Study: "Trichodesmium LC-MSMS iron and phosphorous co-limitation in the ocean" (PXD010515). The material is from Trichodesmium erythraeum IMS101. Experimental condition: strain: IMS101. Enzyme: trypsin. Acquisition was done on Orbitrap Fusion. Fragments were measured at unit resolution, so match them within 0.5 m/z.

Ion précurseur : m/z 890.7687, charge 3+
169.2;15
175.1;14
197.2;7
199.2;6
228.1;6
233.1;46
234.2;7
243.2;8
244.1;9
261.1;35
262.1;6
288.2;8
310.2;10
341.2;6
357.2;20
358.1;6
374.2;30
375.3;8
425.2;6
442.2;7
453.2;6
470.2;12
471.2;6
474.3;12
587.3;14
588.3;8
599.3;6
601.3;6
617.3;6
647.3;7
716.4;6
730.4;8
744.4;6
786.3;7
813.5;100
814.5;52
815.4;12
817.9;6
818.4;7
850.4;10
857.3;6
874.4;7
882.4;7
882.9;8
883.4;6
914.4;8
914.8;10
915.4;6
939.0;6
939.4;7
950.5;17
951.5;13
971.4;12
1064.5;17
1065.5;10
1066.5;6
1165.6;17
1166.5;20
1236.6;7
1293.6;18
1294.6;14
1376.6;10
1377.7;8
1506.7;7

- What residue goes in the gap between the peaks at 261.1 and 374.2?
  Between the peaks lies a gap of 113.1, matching leucine or isoleucine (L/I), for which the residue mass is 113.1.

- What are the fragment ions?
  175.1 = y1, 233.1 = a2, 243.2 = b2-H2O, 244.1 = b2-NH3, 261.1 = b2, 288.2 = y2, 374.2 = b3, 375.3 = b3 13C, 474.3 = y3, 587.3 = y4, 599.3 = b5-H2O, 617.3 = b5, 647.3 = y11++, 716.4 = y5, 730.4 = b6, 744.4 = b13-H2O++, 813.5 = y6, 814.5 = y6 13C, 850.4 = y14++, 914.8 = y15++, 950.5 = y7, 971.4 = y16++, 1064.5 = y8, 1065.5 = y8 13C, 1165.6 = y9, 1236.6 = y10, 1293.6 = y11, 1294.6 = y11 13C

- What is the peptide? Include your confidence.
  M[+15.9949]LLENLIEEEM[+15.9949]GATNHPELWLR (99%)

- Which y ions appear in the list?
  y1, y2, y3, y4, y5, y6, y7, y8, y9, y10, y11, y14, y15 and y16.

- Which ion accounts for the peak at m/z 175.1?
  m/z 175.1 is labelled y1, which refers to the last residue (R), charge 1+.

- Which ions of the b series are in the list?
  b2, b3, b5 and b6.

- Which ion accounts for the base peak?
  Ion y6 is the peak at m/z 813.5: the last 6 residues (PELWLR), charge 1+.